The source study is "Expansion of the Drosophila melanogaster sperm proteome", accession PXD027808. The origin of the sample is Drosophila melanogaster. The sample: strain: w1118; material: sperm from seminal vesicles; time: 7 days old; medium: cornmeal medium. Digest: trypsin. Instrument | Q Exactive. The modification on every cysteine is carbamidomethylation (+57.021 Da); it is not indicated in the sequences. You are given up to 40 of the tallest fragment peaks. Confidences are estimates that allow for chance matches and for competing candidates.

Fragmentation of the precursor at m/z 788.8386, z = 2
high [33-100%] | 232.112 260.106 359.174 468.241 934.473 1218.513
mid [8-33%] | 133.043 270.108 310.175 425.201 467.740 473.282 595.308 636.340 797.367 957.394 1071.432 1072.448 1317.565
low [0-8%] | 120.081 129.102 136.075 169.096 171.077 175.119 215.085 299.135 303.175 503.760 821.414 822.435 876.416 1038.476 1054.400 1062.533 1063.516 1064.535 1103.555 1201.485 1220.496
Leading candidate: CVVFNCSDGLDYK
Confidence in the match: 0.99
Modifications: only the fixed ones
Theoretical neutral mass: 1575.6698 Da
Intensity explained: 60%
Precursor neutral mass: 1575.663 Da
Stretches of unproven order: C1-V2, S7-D8, G9-L10, Y12-K13
Peak labels:
- 120.081: imm F
- 129.102: y1-H2O
- 133.043: a1
- 136.075: imm Y
- 232.112: a2
- 260.106: b2
- 310.175: y2
- 359.174: b3
- 425.201: y3
- 595.308: y5
- 797.367: y7
- 957.394: y8
- 1054.400: y9-NH3
- 1071.432: y9
- 1201.485: y10-NH3
- 1218.513: y10
- 1317.565: y11